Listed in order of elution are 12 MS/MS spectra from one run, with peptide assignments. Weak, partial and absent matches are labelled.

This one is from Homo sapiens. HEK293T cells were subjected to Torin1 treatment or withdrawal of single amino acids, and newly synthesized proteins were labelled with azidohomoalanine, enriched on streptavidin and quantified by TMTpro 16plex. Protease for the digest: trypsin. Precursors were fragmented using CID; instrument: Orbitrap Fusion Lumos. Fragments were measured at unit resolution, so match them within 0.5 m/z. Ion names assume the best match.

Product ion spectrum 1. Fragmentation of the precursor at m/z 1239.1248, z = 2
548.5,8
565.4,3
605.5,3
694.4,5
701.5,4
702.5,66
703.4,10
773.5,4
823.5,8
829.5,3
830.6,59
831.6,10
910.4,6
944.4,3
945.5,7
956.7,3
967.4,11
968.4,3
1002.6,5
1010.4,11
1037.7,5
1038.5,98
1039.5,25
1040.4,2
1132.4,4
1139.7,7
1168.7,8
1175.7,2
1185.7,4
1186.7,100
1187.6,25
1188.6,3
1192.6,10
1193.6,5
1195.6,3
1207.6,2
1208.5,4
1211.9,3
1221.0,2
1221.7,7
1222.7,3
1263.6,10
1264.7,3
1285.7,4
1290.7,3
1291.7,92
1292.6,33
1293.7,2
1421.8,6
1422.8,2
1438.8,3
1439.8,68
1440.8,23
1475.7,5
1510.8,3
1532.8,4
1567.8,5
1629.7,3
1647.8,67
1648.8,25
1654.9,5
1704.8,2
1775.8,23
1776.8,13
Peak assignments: 548.5 (y2), 605.5 (y3), 702.5 (y4), 773.5 (y5), 830.6 (y6), 945.5 (y7), 1002.6 (y8), 1186.7 (y10), 1285.7 (y11), 1439.8 (y13), 1510.8 (y14), 1567.8 (y15), 1654.9 (y16), 565.4 (b2), 694.4 (b3), 823.5 (b4), 910.4 (b5), 967.4 (b6), 1038.5 (b7), 1192.6 (b9), 1291.7 (b10), 1475.7 (b12), 1532.8 (b13), 1647.8 (b14), 1704.8 (b15), 1775.8 (b16), 1168.7 (y10-18), 1421.8 (y13-18), 1629.7 (b14-18), 1010.4 (a7), 1263.6 (a10), 703.4 (y4 isotope), 831.6 (y6 isotope), 968.4 (b6 isotope), 1039.5 (b7 isotope), 1187.6 (y10 isotope), 1193.6 (b9 isotope), 1292.6 (b10 isotope), 1440.8 (y13 isotope), 1648.8 (b14 isotope), 1776.8 (b16 isotope)
Candidate: (tmtpro)-MEEESGAPGVPSGN(deam)GAPGPK(tmtpro)
Probability correct: 0.99
Chemical formula: C93[13C]14H171N23[15N]4O37S
Bonds covered: 15 of 19
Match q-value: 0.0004
Protein's organism: Homo sapiens

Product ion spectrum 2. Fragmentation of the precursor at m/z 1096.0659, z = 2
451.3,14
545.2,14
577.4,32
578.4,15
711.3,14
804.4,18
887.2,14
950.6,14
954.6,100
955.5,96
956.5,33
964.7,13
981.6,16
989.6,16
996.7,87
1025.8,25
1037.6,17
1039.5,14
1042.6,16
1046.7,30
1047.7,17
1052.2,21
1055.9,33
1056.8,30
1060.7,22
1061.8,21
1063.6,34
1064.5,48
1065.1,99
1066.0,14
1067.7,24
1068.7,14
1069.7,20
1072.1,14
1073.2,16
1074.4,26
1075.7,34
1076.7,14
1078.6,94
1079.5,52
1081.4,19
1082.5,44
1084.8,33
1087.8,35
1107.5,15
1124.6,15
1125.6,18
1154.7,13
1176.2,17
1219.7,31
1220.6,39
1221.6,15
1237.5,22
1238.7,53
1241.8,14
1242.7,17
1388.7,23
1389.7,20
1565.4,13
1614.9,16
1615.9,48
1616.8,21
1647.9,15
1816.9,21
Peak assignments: 545.2 (y5), 954.6 (y9), 1067.7 (y10), 1154.7 (y11), 1241.8 (y12), 1388.7 (y13), 1614.9 (y15), 577.4 (b3), 950.6 (b6), 1037.6 (b7), 1124.6 (b8), 1237.5 (b9), 1107.5 (b8-17), 1219.7 (b9-18), 578.4 (b3 isotope), 1068.7 (y10 isotope), 1389.7 (y13 isotope)
Candidate: (tmtpro)-ASNPEFSSIPAQISPEGR
Probability correct: 0.90
Chemical formula: C89[13C]7H152N24[15N]2O32
Bonds covered: 7 of 17
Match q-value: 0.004
Protein's organism: Homo sapiens

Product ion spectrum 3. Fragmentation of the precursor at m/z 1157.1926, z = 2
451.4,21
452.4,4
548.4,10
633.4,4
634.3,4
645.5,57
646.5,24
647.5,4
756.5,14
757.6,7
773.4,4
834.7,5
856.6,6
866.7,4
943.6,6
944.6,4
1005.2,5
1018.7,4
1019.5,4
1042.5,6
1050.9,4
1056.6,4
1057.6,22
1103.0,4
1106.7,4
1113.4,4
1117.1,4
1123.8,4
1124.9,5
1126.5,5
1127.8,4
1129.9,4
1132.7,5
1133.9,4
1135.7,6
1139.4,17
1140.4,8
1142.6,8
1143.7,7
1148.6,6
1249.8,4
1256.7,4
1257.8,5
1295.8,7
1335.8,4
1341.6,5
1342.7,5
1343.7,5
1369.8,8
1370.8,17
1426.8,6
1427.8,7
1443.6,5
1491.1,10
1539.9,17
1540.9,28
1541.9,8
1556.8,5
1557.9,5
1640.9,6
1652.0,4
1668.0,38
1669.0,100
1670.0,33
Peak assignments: 451.4 (y1), 548.4 (y2), 645.5 (y3), 773.4 (y4), 943.6 (y6), 1056.6 (y7), 866.7 (b2), 1142.6 (b4), 1256.7 (b5), 1369.8 (b6), 1426.8 (b7), 1539.9 (b8), 1668.0 (b9), 756.5 (y4-17), 452.4 (y1 isotope), 646.5 (y3 isotope), 757.6 (y4-17 isotope), 944.6 (y6 isotope), 1143.7 (b4 isotope)
Candidate: (tmtpro)-EK(tmtpro)FENLGIQPPK(tmtpro) with an M+1 precursor
Probability correct: 0.85
Other possibilities: (tmtpro)-EK(tmtpro)FEN(deam)LGIQPPK(tmtpro), probability 0.15
The 1 Da shift has two readings: isotope or deamidation.
Chemical formula: C88[13C]21H177N19[15N]6O28
Bonds covered: 9 of 11
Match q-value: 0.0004
Protein's organism: Homo sapiens

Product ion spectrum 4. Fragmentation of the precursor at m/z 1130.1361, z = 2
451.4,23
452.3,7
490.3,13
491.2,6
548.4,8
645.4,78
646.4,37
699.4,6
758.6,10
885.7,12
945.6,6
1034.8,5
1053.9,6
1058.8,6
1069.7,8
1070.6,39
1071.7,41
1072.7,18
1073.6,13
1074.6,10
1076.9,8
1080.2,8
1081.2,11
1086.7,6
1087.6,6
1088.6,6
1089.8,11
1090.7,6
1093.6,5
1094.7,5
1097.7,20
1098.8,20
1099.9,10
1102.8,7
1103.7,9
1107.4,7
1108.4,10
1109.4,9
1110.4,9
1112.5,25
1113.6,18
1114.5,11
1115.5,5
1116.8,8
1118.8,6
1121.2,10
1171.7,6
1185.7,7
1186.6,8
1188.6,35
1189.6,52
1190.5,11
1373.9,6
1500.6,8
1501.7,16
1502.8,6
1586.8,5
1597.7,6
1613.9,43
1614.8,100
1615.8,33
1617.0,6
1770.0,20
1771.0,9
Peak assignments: 451.4 (y1), 548.4 (y2), 645.4 (y3), 758.6 (y4), 1071.7 (y7), 1186.6 (y8), 1770.0 (y13), 885.7 (y13^2), 490.3 (b2), 1073.6 (b7), 1188.6 (b8), 1501.7 (b11), 1614.8 (b12), 1171.7 (b8-17), 1586.8 (a12), 1121.2 (precursor-18^2), 452.3 (y1 isotope), 491.2 (b2 isotope), 646.4 (y3 isotope), 1072.7 (y7 isotope), 1074.6 (b7 isotope), 1502.8 (b11 isotope), 1615.8 (b12 isotope), 1771.0 (y13 isotope)
Candidate: (tmtpro)-NAPPFLEDPSQ(deam)LPPK(tmtpro)
Probability correct: 0.50
Other possibilities: (tmtpro)-N(deam)APPFLEDPSQLPPK(tmtpro), probability 0.25; (tmtpro)-NAPPFLEDPSQLPPK(tmtpro) with an M+1 precursor, probability 0.10
The 1 Da shift has two readings: isotope or deamidation.
Protein's organism: Homo sapiens

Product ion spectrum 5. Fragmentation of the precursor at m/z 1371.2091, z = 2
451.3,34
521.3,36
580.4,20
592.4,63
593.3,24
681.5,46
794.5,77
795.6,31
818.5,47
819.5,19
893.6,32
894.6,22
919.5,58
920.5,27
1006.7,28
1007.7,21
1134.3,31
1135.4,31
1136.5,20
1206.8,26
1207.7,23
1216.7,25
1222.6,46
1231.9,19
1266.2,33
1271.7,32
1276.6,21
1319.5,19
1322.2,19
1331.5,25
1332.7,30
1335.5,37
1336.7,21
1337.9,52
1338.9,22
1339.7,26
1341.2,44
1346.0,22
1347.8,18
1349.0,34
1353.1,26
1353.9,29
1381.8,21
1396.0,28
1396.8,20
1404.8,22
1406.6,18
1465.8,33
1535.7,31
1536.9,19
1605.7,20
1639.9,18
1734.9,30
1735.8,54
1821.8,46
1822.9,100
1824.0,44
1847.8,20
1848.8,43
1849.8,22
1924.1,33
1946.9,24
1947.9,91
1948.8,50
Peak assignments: 451.3 (y1), 580.4 (y2), 681.5 (y3), 794.5 (y4), 893.6 (y5), 1006.7 (y6), 1206.8 (y8), 1821.8 (y13), 521.3 (b2), 592.4 (b3), 818.5 (b5), 919.5 (b6), 1276.6 (b9), 1605.7 (b12), 1734.9 (b13), 1847.8 (b14), 1946.9 (b15), 593.3 (b3 isotope), 795.6 (y4 isotope), 819.5 (b5 isotope), 894.6 (y5 isotope), 920.5 (b6 isotope), 1007.7 (y6 isotope), 1207.7 (y8 isotope)
Candidate: (tmtpro)-SEAPETPMEEEAELVLTEK(tmtpro) with an M+1 precursor
Probability correct: 0.99
Chemical formula: C106[13C]14H196N22[15N]4O43S
Bonds covered: 13 of 18
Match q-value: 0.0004
Protein's organism: Homo sapiens

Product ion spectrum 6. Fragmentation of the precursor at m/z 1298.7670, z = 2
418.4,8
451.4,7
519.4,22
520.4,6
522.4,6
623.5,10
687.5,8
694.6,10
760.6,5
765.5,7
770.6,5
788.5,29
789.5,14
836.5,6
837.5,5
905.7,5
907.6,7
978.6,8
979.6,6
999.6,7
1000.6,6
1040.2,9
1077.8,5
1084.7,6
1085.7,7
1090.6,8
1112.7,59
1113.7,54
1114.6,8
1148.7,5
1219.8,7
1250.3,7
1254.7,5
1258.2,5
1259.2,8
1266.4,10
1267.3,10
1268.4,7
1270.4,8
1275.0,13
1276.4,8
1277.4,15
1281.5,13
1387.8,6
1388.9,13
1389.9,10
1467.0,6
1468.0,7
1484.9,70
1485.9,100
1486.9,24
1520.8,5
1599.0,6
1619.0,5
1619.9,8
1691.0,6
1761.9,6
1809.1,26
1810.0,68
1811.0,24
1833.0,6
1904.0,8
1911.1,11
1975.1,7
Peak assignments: 451.4 (y1), 522.4 (y2), 623.5 (y3), 765.5 (y5), 836.5 (y6), 907.6 (y7), 978.6 (y8), 1077.8 (y9), 1148.7 (y10), 1219.8 (y11), 1387.8 (y13), 1484.9 (y14), 1809.1 (y18), 1090.6 (y22^2), 418.4 (b1), 519.4 (b2), 687.5 (b4), 788.5 (b5), 999.6 (b8), 1112.7 (b9), 1619.0 (b15), 1467.0 (y14-18), 1468.0 (y14-17), 770.6 (b5-18), 760.6 (a5), 1084.7 (a9), 694.6 (y4 or y13^2), 520.4 (b2 isotope), 789.5 (b5 isotope)
Candidate: (tmtpro)-LTPATPGGLPPAAAVAAAAATAK(tmtpro)
Probability correct: 0.99
Chemical formula: C105[13C]14H200N26[15N]4O33
Bonds covered: 17 of 22
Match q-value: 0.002
Protein's organism: Homo sapiens

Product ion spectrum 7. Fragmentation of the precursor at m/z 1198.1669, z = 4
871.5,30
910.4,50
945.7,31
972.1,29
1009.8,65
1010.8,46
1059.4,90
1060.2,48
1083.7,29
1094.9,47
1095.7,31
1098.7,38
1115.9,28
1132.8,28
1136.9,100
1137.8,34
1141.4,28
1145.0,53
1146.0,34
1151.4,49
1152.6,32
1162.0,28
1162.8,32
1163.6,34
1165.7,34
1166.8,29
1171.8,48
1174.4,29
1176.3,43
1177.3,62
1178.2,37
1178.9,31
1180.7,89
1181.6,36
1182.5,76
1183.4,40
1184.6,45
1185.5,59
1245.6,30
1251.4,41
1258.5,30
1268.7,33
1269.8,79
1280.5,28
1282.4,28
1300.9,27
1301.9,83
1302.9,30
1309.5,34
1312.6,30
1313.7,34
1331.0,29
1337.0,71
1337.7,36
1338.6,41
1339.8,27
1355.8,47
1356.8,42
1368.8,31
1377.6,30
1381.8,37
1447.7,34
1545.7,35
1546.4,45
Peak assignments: 871.5 (y5), 1268.7 (y9), 1381.8 (y10), 972.1 (y12^2), 1337.0 (y20^2), 1447.7 (b8), 945.7 (b12^2), 1009.8 (b13^2), 1245.6 (b18^2), 1280.5 (b19^2), 1174.4 (b25^3)
Candidate: (tmtpro)-QSK(tmtpro)PVTTPEEIAQVATISANGDK(tmtpro)EIGNIISDAM(ox)K(tmtpro) with an M+1 precursor
Probability correct: 0.55
Other possibilities: (tmtpro)-QSK(tmtpro)PVTTPEEIAQVATISAN(deam)GDK(tmtpro)EIGNIISDAM(ox)K(tmtpro), probability 0.20
The 1 Da shift has two readings: isotope or deamidation.

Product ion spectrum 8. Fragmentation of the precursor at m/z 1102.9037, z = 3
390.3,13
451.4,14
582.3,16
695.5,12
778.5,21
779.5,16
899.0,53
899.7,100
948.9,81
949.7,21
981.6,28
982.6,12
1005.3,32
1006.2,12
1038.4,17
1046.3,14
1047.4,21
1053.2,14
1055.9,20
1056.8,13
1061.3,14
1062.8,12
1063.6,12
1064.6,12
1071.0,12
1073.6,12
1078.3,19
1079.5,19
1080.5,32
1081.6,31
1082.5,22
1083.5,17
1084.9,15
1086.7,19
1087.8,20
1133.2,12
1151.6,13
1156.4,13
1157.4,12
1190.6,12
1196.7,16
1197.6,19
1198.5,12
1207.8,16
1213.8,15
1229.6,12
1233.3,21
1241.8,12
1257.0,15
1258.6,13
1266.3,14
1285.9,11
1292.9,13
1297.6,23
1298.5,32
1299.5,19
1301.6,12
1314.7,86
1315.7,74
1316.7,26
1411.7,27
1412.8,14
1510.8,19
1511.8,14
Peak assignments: 390.3 (y3), 1196.7 (y10), 1297.6 (y11), 1078.3 (y19^2), 981.6 (b6), 1151.6 (b8), 1314.7 (b9), 1411.7 (b10), 1510.8 (b11), 948.9 (b15^2), 1005.3 (b16^2), 1055.9 (b17^2), 1079.5 (y9-18), 982.6 (b6 isotope), 1315.7 (b9 isotope), 1412.8 (b10 isotope), 1511.8 (b11 isotope)
Candidate: (tmtpro)-EIAEAYLGYPVTNAVITVPAYFNDSQR with an M+1 precursor
Probability correct: 0.70

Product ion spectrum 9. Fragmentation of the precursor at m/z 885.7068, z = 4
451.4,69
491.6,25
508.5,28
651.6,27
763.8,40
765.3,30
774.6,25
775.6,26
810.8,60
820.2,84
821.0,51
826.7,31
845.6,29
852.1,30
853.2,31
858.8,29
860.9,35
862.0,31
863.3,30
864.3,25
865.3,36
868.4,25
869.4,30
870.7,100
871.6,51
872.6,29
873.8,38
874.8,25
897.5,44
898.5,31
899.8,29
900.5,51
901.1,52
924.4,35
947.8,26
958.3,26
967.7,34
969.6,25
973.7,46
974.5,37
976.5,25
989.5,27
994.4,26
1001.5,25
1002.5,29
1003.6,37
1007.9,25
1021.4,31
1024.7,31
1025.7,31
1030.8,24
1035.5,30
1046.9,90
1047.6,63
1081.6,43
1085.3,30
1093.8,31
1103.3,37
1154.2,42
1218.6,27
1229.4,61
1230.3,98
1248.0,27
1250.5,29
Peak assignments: 870.7 (y10), 967.7 (y11), 1024.7 (y12), 900.5 (y20^2), 973.7 (y21^2), 1229.4 (y25^2), 826.7 (b5), 897.5 (b6), 1081.6 (b8), 947.8 (b15^2), 1021.4 (b16^2), 976.5 (b7-18), 651.6 (b10^2 or a4), 871.6 (y10 isotope), 898.5 (b6 isotope)
Candidate: (tmtpro)-GYPGFAPSYGYQFPGFPAAAYGPVAAAAVAAAR with an M+2 precursor
Probability correct: 0.80

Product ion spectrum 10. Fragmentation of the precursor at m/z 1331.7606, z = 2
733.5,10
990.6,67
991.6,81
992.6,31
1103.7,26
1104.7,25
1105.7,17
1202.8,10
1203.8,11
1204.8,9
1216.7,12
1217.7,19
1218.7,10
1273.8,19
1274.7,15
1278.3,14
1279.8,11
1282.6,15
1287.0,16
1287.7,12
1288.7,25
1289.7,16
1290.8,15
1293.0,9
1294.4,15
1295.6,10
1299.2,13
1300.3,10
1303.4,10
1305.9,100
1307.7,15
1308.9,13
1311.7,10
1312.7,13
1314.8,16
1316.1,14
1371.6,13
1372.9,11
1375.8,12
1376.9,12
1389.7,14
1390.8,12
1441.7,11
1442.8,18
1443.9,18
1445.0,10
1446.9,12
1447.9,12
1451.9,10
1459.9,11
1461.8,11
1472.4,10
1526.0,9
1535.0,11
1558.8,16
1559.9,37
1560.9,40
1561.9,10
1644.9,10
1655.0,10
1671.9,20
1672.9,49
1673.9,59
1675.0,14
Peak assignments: 991.6 (y5), 1203.8 (y7), 1375.8 (y9), 1446.9 (y10), 1559.9 (y11), 733.5 (b4), 1103.7 (b8), 1216.7 (b9), 1287.7 (b10), 1459.9 (b12), 1558.8 (b13), 1671.9 (b14), 992.6 (y5 isotope), 1204.8 (y7 isotope), 1376.9 (y9 isotope), 1447.9 (y10 isotope), 1560.9 (y11 isotope)
Candidate: (tmtpro)-EIADLGEALATAVIPQWQ(deam)K(tmtpro)
Probability correct: 0.45
Other possibilities: (tmtpro)-EIADLGEALATAVIPQ(deam)WQK(tmtpro), probability 0.40
Protein's organism: Homo sapiens

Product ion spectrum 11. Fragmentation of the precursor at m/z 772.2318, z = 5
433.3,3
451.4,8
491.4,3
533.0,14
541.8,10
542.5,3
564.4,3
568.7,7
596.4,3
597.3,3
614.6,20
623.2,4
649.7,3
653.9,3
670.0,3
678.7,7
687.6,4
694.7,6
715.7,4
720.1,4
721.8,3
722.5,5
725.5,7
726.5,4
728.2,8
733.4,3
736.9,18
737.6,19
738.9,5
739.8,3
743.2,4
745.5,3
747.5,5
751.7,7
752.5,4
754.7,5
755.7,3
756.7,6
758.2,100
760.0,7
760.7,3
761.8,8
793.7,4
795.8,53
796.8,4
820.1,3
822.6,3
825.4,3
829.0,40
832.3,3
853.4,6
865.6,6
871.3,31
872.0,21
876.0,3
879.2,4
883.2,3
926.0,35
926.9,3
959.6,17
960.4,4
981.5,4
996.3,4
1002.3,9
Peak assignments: 451.4 (y1), 758.2 (y13^3), 795.8 (y14^3), 829.0 (y15^3), 871.3 (y16^3), 926.0 (y17^3), 959.6 (y18^3), 1002.3 (y19^3), 596.4 (b2), 725.5 (b3), 853.4 (b4), 981.5 (b5), 541.8 (b6^2), 726.5 (b3 isotope)
Candidate: (tmtpro)-QYEQQTYQVIPEVIK(tmtpro)NFIQYFHK(tmtpro) with an M+1 precursor
Probability correct: 0.95
Chemical formula: C163[13C]21H278N36[15N]6O47
Bonds covered: 10 of 22
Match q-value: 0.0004
Protein's organism: Homo sapiens

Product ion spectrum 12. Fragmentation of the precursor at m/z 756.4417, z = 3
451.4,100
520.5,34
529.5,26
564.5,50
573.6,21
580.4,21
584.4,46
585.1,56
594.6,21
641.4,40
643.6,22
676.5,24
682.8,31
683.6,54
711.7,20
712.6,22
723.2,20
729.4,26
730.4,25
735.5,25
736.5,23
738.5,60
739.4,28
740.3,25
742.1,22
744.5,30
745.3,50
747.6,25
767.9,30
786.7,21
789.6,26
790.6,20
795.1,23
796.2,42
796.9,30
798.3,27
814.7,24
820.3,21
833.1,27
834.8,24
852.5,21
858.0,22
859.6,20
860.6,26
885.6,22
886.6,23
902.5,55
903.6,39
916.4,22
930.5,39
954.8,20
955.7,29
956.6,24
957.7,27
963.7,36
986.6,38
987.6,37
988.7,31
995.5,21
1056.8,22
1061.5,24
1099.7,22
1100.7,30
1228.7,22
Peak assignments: 885.6 (y8), 986.6 (y9), 1099.7 (y10), 682.8 (y12^2), 796.2 (y14^2), 860.6 (y15^2), 676.5 (b3), 789.6 (b4), 902.5 (b5), 520.5 (b6^2), 584.4 (b7^2), 798.3 (b11^2), 954.8 (b14^2), 903.6 (b5 isotope)
Candidate: (tmtpro)-LEEIIHQITNVEALIAR with an M+1 precursor
Probability correct: 0.90
Other possibilities: (tmtpro)-LEEIIHQ(deam)ITNVEALIAR, probability 0.05
The 1 Da shift has two readings: isotope or deamidation.
Chemical formula: C95[13C]7H173N25[15N]2O30
Bonds covered: 10 of 16
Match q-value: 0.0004
Protein's organism: Homo sapiens